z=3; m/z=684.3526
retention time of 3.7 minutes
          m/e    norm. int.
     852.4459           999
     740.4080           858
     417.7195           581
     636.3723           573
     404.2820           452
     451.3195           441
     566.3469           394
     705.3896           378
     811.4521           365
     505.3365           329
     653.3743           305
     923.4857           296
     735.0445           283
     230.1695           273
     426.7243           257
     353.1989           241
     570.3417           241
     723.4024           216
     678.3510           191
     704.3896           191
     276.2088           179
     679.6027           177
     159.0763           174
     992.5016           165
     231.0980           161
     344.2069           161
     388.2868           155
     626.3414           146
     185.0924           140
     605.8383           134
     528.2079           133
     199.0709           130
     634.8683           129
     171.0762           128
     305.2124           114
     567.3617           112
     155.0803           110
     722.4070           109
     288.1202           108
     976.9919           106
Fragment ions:
| m/z | ion |
|---|---|
| 852.4459 | b5 |
| 740.4080 | y4 |
| 636.3723 | b3 |
| 404.2820 | b1 |
| 451.3195 | y1 |
| 566.3469 | y2 |
| 705.3896 | b4-H2O |
| 811.4521 | y5 |
| 505.3365 | b2 |
| 653.3743 | y3 |
| 923.4857 | b6 |
| 723.4024 | b4 |
| 678.3510 | p-H2O^3 |
| 159.0763 | internal AS |
| 992.5016 | b7-H2O |
| 231.0980 | internal TE |
| 305.2124 | tag ion |
| 722.4070 | y4-H2O |
| 288.1202 | internal SQ(+0.98)A |
Peptide: (+304.21)-VTMSQ(+0.98)ASTEASSDK(+304.21), probability 99%
Modifications: a TMTpro tag on the N-terminus, deamidation on Q5 and a TMTpro tag on K14
Theoretical neutral mass: 2050.0385 Da
Error: -1.3 ppm
Explained intensity: 62%
From protein: Protein-arginine deiminase type-2 (PADI2, Q9Y2J8)
Protein's organism: Homo sapiens
Measured neutral mass: 2050.036 Da

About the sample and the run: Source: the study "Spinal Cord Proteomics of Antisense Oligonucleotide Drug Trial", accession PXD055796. The sample under study is from Homo sapiens. Protein digestion was performed with trypsin. MS instrument: Orbitrap Astral | fragmentation: HCD.